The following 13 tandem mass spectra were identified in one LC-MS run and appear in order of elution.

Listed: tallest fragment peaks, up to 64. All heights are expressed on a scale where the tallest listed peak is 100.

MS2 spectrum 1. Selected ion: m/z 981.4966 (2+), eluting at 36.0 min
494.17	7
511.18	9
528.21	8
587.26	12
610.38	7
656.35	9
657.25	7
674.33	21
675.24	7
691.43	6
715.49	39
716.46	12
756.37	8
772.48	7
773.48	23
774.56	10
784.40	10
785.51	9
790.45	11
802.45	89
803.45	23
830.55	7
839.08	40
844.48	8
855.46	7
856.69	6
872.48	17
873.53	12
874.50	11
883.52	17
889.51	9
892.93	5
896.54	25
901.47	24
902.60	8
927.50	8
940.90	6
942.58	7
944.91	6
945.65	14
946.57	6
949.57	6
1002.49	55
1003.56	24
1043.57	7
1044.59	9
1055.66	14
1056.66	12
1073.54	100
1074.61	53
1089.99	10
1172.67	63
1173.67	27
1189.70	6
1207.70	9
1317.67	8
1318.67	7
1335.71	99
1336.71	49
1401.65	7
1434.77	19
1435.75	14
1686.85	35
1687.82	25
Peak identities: {"1073.54": "y10", "1335.71": "y12", "802.45": "y7", "1172.67": "y11", "1002.49": "y9", "1074.61": "y10 13C", "1336.71": "y12 13C", "839.08": "y15++", "715.49": "y6", "1686.85": "b16", "1173.67": "y11 13C", "1687.82": "b16 13C", "896.54": "y16++", "901.47": "y8", "1003.56": "y9 13C", "803.45": "y7 13C", "1434.77": "y13", "883.52": "y8-H2O", "872.48": "b8-NH3", "1435.75": "y13 13C", "1055.66": "y10-H2O", "716.46": "y6 13C", "873.53": "b8-NH3 13C", "790.45": "b7", "784.40": "y7-H2O", "511.18": "b5-NH3", "889.51": "b8", "1044.59": "b10-NH3", "1317.67": "y12-H2O", "902.60": "y8 13C", "528.21": "b5", "942.58": "b9-H2O", "1043.57": "b10-H2O", "772.48": "b7-H2O", "610.38": "b6-NH3"}
Best hit: AVDNQVYVATVSPARDEK, probability 99%
Modifications: none | Explained intensity: 79% | Stretches of unproven order: A1-V2, N4-Q5, P13-D16, E17-K18

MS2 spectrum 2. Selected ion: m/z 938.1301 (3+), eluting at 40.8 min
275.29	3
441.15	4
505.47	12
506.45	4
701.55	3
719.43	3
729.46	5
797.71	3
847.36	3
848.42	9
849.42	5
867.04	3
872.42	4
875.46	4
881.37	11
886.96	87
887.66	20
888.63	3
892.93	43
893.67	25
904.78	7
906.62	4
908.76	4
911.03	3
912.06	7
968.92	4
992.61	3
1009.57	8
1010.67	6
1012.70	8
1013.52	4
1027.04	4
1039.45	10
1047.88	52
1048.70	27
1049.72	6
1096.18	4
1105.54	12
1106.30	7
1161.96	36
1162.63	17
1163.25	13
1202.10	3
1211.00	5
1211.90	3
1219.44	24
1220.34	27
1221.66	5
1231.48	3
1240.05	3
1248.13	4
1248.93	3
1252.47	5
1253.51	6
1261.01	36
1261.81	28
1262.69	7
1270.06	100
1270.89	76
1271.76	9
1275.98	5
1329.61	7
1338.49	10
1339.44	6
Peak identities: {"1270.06": "y22++", "1047.88": "y18++", "892.93": "y23+++", "1161.96": "y20++", "893.67": "b16-H2O++", "1219.44": "y21++ or b11", "1105.54": "y19++", "505.47": "y8++", "1338.49": "y23++", "1009.57": "y8", "1010.67": "y8 13C", "797.71": "y13++", "719.43": "b6", "992.61": "y8-NH3", "275.29": "b2"}
Best hit: HHTDLDASKITHGQFDERYVLSSR, probability 99%
Modifications: none | Explained intensity: 39% | Stretches of unproven order: T3-D4, A7-T11, H12-D16, E17-R24

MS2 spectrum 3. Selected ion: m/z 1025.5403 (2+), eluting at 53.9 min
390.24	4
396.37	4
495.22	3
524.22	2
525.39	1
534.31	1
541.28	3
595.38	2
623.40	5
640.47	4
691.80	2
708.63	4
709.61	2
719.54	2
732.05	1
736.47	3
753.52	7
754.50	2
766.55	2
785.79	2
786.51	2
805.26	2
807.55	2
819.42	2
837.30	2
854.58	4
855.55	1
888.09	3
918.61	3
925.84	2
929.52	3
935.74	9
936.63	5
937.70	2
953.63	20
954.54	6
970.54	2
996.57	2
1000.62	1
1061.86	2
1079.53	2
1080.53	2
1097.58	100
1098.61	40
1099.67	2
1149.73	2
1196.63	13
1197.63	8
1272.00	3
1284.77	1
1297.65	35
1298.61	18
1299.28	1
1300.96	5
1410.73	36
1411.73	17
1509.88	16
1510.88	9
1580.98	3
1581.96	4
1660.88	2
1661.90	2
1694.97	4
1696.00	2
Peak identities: {"1097.58": "y9", "1098.61": "y9 13C", "1410.73": "y12", "1297.65": "y11", "953.63": "b9", "1298.61": "y11 13C", "1411.73": "y12 13C", "1509.88": "y13", "1196.63": "y10", "1510.88": "y13 13C", "935.74": "b9-H2O", "1197.63": "y10 13C", "753.52": "b7", "954.54": "b9 13C", "623.40": "b6-NH3", "640.47": "b6", "1694.97": "y15", "854.58": "b8", "390.24": "y3", "1581.96": "y14 13C", "736.47": "b7-NH3", "1580.98": "y14", "541.28": "b5", "929.52": "y7", "1660.88": "b15", "524.22": "b5-NH3", "766.55": "y6", "1696.00": "y15 13C", "1080.53": "y9-NH3", "754.50": "b7 13C", "1661.90": "b15 13C", "1079.53": "y9-H2O", "1284.77": "b12", "855.55": "b8 13C"}
Best hit: KVQNAVITVPAYFNDSQR, probability 99%
Modifications: none | Explained intensity: 85% | Stretches of unproven order: K1-Q3, P10-A11, F13-D15, S16-R18

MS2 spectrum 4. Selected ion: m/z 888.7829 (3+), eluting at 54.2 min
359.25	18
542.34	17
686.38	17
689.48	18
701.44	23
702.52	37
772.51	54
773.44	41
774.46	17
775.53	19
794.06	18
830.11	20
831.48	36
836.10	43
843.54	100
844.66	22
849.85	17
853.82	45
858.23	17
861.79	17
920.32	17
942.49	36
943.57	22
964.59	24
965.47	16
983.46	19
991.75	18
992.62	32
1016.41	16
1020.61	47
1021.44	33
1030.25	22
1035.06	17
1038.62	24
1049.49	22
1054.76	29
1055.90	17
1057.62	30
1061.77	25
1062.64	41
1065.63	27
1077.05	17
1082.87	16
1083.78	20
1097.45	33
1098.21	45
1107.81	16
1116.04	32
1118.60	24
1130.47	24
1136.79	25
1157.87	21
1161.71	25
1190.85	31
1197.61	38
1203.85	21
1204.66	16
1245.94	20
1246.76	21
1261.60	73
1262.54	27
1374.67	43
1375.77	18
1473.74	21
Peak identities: {"843.54": "y7", "1261.60": "y11", "772.51": "y6", "1374.67": "y12", "702.52": "b14++", "942.49": "y8", "1097.45": "y20++", "1057.62": "y9", "1262.54": "y11 13C", "1161.71": "y21++", "964.59": "b10", "701.44": "y5", "943.57": "y8 13C", "844.66": "y7 13C", "1473.74": "y13", "1246.76": "y23++", "1245.94": "b24++", "689.48": "y18+++", "794.06": "y22+++", "1375.77": "y12 13C", "542.34": "b6", "965.47": "b10 13C"}
Best hit: TAIGKAGYSDKVVIGM[Oxidation]DVAASEFYR, probability 99%
Modifications: oxidation on M16 | Explained intensity: 40% | Stretches of unproven order: T1-A2, Y8-D10, K11-V12, G15-M16, S21-Y24

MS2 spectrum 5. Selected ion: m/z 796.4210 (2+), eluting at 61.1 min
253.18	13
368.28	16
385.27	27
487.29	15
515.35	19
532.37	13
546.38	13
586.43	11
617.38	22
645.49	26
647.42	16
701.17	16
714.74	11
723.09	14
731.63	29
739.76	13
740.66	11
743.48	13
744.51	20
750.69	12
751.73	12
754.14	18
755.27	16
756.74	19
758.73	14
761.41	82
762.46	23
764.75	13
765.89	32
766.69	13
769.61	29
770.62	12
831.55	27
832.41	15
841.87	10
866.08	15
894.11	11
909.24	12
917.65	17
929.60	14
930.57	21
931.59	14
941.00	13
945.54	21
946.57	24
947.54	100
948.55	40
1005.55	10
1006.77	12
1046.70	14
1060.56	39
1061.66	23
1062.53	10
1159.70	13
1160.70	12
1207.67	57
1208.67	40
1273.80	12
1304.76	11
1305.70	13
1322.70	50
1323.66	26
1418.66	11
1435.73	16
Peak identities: {"947.54": "y8", "761.41": "y7", "1207.67": "y10", "1322.70": "y11", "1208.67": "y10 13C", "948.55": "y8 13C", "1060.56": "y9", "831.55": "b6", "385.27": "b3", "1323.66": "y11 13C", "645.49": "b5", "762.46": "y7 13C", "1061.66": "y9 13C", "617.38": "a5", "945.54": "b7", "515.35": "b4-NH3", "647.42": "y6", "368.28": "b3-NH3", "832.41": "b6 13C", "1046.70": "b8", "546.38": "y5", "532.37": "b4", "1305.70": "y11-NH3", "253.18": "b2-NH3", "1159.70": "b9", "1160.70": "b9 13C", "1273.80": "b10"}
Best hit: LRDFIWNTLNSGR, probability 99%
Modifications: none | Explained intensity: 58% | Stretches of unproven order: L1-R2, S11-R13

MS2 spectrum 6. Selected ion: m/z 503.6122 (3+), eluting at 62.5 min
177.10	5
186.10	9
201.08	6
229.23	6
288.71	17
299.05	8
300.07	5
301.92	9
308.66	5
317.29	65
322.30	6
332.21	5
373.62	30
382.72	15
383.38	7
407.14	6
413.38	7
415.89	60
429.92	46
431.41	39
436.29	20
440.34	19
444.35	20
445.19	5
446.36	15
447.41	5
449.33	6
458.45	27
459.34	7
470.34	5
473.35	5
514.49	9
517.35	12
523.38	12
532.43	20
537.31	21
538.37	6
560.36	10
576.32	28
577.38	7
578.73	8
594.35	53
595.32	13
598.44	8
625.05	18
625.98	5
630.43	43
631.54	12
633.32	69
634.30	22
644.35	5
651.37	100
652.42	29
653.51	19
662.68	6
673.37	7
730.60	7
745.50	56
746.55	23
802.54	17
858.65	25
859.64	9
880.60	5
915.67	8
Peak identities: {"651.37": "y6", "633.32": "y6-H2O", "745.50": "b7", "594.35": "y5", "429.92": "b8++", "630.43": "b6", "431.41": "y8-H2O++", "652.42": "y6 13C", "576.32": "y5-H2O", "458.45": "b9++", "858.65": "b8", "746.55": "b7 13C", "537.31": "y4", "436.29": "y3", "532.43": "y10++", "440.34": "y8++", "446.36": "b4", "382.72": "y7++", "595.32": "y5 13C", "517.35": "b5", "523.38": "y10-H2O++", "631.54": "b6 13C", "186.10": "b2", "859.64": "b8 13C", "915.67": "b9", "662.68": "y12++", "538.37": "y4 13C", "322.30": "y2", "449.33": "b9-H2O++", "447.41": "b4 13C"}
Best hit: GKFLALDLGGTNFR, probability 99%
Modifications: none | Explained intensity: 64% | Stretches of unproven order: G1-K2, F3-L4, F13-R14

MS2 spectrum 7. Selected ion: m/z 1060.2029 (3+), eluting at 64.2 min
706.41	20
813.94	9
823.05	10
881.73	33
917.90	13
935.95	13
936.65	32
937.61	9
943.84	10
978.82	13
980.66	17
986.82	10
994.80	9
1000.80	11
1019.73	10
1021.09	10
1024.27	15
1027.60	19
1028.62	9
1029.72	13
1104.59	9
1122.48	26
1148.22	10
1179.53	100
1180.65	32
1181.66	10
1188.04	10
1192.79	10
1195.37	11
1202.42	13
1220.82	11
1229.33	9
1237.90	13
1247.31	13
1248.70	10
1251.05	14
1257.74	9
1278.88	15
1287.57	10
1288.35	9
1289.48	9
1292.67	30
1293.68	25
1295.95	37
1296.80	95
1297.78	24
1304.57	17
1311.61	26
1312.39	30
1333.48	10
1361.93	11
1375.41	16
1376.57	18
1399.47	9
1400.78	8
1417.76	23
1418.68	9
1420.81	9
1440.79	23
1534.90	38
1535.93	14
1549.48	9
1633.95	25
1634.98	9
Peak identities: {"1179.53": "y11", "1534.90": "y14", "881.73": "y16++", "1180.65": "y11 13C", "936.65": "y8", "1292.67": "y12", "1122.48": "y10 or b20++", "1311.61": "y23++", "1633.95": "y15", "1293.68": "y12 13C", "1417.76": "b12", "706.41": "y6", "1304.57": "b11", "1535.93": "y14 13C", "1000.80": "b17++", "1287.57": "b11-NH3", "1188.04": "y21++", "823.05": "b14++", "1420.81": "y13", "937.61": "y8 13C", "1634.98": "y15 13C", "1104.59": "y10-H2O", "994.80": "y18++", "1418.68": "b12 13C"}
Best hit: AVEEKSC[Carbamidomethyl]NC[Carbamidomethyl]LLLKVNQIGSVTESLQAC[Carbamidomethyl]K, probability 99%
Modifications: carbamidomethylation on C7, carbamidomethylation on C9 and carbamidomethylation on C27 | Explained intensity: 46% | Stretches of unproven order: A1-K5, S6-C7, N8-L10, G18-V20, T21-E22, S23-K28

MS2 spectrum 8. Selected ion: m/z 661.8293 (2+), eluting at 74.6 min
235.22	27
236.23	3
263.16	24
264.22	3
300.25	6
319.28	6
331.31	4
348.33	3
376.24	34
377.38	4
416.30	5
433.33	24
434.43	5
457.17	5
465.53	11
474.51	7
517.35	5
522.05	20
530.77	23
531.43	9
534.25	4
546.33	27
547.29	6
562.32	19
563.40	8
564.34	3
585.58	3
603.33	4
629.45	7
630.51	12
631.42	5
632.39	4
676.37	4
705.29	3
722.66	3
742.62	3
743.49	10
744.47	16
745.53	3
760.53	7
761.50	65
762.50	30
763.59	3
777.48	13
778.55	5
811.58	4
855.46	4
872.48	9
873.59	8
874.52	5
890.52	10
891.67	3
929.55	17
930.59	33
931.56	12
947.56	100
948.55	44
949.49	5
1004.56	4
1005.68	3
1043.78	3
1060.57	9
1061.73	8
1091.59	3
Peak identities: {"947.56": "y8", "761.50": "y7", "948.55": "y8 13C", "376.24": "b3", "762.50": "y7 13C", "235.22": "a2", "546.33": "y5", "433.33": "y4", "263.16": "b2", "530.77": "y9++", "522.05": "y9-H2O++", "562.32": "b4", "929.55": "y8-H2O", "744.47": "y7-NH3", "777.48": "b6", "465.53": "y8-H2O++", "743.49": "y7-H2O", "890.52": "b7", "1060.57": "y9", "872.48": "b7-H2O", "563.40": "b4 13C", "629.45": "y6-H2O", "319.28": "y3", "547.29": "y5 13C", "416.30": "y4-NH3", "778.55": "b6 13C", "434.43": "y4 13C", "377.38": "b3 13C", "676.37": "b5", "1004.56": "b8", "534.25": "a4", "348.33": "a3", "1091.59": "b9", "745.53": "y7-NH3 13C", "891.67": "b7 13C"}
Best hit: DFIWNTLNSGR, probability 99%
Modifications: none | Explained intensity: 77% | Stretches of unproven order: D1-F2, G10-R11

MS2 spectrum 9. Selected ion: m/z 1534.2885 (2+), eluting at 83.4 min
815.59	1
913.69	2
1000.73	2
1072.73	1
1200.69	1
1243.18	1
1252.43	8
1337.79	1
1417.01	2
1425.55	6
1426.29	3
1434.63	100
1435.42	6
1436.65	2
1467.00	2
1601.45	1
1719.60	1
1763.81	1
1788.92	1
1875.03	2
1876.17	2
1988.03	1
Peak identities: {"1434.63": "y28++", "1252.43": "y24++", "1425.55": "y28-H2O++", "1000.73": "y9", "913.69": "y8", "1200.69": "y11"}
Best hit: TVPPAVPGITFLSGGQSEEEASVNLNAINR, probability 90%
Modifications: none | Explained intensity: 80% | Stretches of unproven order: T1-V2, P3-V6, P7-E19, E20-A21, V23-R30

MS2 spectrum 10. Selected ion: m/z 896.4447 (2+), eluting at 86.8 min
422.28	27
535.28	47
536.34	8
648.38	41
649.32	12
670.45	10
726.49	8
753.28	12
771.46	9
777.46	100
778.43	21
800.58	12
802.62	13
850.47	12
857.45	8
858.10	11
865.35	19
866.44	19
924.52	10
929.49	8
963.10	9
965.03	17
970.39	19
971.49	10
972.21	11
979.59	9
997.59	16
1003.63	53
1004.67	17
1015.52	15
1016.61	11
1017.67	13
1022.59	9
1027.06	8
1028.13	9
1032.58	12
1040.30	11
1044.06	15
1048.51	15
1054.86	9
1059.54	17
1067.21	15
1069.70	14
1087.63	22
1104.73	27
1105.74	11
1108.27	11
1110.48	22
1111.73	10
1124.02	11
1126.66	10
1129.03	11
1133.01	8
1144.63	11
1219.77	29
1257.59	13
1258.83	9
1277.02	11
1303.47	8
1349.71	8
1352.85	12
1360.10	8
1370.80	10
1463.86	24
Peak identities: {"777.46": "y6", "1003.63": "y8", "535.28": "y4", "648.38": "y5", "1219.77": "y10", "1104.73": "y9", "422.28": "y3", "1463.86": "y12", "1087.63": "y9-NH3", "778.43": "y6 13C", "1004.67": "y8 13C", "997.59": "b10-H2O", "1015.52": "b10", "1257.59": "b12", "649.32": "y5 13C", "1352.85": "b13-H2O", "1105.74": "y9 13C", "1144.63": "b11", "1016.61": "b10 13C", "1126.66": "b11-H2O", "1370.80": "b13", "771.46": "b8-H2O", "536.34": "y4 13C"}
Best hit: GLGTDEDTLIEIIC[Carbamidomethyl]SR, probability 99%
Modifications: carbamidomethylation on C14 | Explained intensity: 53% | Stretches of unproven order: G1-T4, D5-E6, C14-R16

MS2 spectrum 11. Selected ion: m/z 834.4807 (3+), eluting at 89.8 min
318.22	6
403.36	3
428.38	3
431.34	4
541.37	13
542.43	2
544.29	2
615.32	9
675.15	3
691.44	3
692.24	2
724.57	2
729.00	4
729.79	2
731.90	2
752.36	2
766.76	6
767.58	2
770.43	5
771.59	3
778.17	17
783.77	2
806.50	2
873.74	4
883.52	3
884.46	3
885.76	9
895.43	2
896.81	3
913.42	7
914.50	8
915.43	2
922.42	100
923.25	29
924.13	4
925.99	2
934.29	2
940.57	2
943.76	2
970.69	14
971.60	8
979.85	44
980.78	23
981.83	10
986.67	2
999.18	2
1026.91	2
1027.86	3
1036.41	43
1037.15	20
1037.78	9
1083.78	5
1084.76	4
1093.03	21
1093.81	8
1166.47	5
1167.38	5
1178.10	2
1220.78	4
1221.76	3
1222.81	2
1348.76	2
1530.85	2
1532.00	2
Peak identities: {"922.42": "y17++", "979.85": "y18++", "1036.41": "y19++", "1093.03": "y20++", "778.17": "y21+++", "970.69": "y9 or y18-H2O++", "541.37": "y5", "615.32": "y17+++", "1037.78": "b19++", "318.22": "b3", "1166.47": "y21++", "770.43": "y7", "431.34": "b4", "873.74": "y16++", "1220.78": "y11", "883.52": "y8", "675.15": "y12++", "428.38": "y4", "403.36": "a4", "771.59": "y7 13C", "1221.76": "y11 13C", "544.29": "b5", "752.36": "y7-H2O", "1348.76": "y12", "1532.00": "b14"}
Best hit: GLFIIDPNGIIKHLSINDLPVGR, probability 99%
Modifications: none | Explained intensity: 62% | Stretches of unproven order: G1-L2, N8-I11, H13-L14, N17-D18, P20-R23

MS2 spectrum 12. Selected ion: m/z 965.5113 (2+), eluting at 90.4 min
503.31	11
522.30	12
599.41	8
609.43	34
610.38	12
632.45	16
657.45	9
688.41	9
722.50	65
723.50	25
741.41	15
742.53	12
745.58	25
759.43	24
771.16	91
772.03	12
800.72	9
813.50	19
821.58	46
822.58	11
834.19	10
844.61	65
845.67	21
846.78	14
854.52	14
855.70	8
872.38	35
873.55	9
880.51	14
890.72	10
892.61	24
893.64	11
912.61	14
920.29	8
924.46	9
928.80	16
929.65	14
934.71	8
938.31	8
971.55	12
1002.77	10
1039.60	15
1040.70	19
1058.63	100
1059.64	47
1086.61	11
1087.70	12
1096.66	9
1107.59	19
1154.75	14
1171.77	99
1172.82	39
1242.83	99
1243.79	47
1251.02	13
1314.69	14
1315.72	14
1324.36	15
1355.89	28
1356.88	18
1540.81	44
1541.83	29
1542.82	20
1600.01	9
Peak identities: {"1058.63": "y9", "1242.83": "y11", "1171.77": "y10", "844.61": "y7", "1243.79": "y11 13C", "1059.64": "y9 13C", "1172.82": "y10 13C", "872.38": "b8", "1355.89": "y12", "745.58": "y6", "759.43": "b7", "845.67": "y7 13C", "1040.70": "y9-H2O", "1356.88": "y12 13C", "632.45": "y5", "741.41": "b7-H2O", "854.52": "b8-H2O", "880.51": "y15++", "1154.75": "y10-NH3", "971.55": "b9", "1086.61": "b10", "503.31": "y4", "1600.01": "y14", "688.41": "b6", "800.72": "y14++", "873.55": "b8 13C", "855.70": "b8-H2O 13C"}
Best hit: GLC[Carbamidomethyl]DELALVDVLEDKLK, probability 99%
Modifications: carbamidomethylation on C3 | Explained intensity: 53% | Stretches of unproven order: G1-L2, D4-E5, D14-K17

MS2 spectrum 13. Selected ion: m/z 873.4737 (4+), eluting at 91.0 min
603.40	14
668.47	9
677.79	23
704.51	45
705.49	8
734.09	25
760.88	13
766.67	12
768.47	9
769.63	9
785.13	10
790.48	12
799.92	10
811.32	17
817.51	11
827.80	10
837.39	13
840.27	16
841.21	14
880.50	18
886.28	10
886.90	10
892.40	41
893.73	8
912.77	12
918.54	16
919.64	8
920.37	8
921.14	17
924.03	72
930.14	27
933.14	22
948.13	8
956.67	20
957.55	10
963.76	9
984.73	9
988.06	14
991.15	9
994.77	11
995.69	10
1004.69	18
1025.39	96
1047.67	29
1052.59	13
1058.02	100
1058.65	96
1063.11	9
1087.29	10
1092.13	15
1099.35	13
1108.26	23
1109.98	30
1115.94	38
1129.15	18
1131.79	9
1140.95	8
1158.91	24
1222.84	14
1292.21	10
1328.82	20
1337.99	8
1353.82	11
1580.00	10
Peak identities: {"1058.02": "b19++", "1058.65": "b29+++", "1025.39": "b28+++", "704.51": "y7", "892.40": "b24+++", "1115.94": "b31+++", "1047.67": "y10", "930.14": "b25+++", "734.09": "b13++", "1158.91": "b21++", "1108.26": "b20++", "956.67": "y18++", "921.14": "y17++", "918.54": "y9", "1222.84": "b22++", "603.40": "y6", "1099.35": "b20-H2O++", "790.48": "b14++", "817.51": "y8", "1353.82": "b12", "1580.00": "b14", "1337.99": "b24++", "705.49": "y7 13C", "919.64": "y9 13C"}
Best hit: TLAELHPETTLFIIASKTFTTQETITNAVTAK, probability 99%
Modifications: none | Explained intensity: 55% | Stretches of unproven order: T1-F12, S16-F19, N27-A28, T30-A31

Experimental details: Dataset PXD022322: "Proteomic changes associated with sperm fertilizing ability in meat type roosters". The sample material stems from Gallus gallus. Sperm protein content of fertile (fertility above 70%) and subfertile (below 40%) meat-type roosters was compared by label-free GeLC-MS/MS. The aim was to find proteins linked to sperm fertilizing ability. Sample details: material: spermatozoa. Enzymatic digestion was performed using trypsin. The instrument was LTQ Orbitrap Velos. MS2 resolution: low (0.5 m/z tolerance).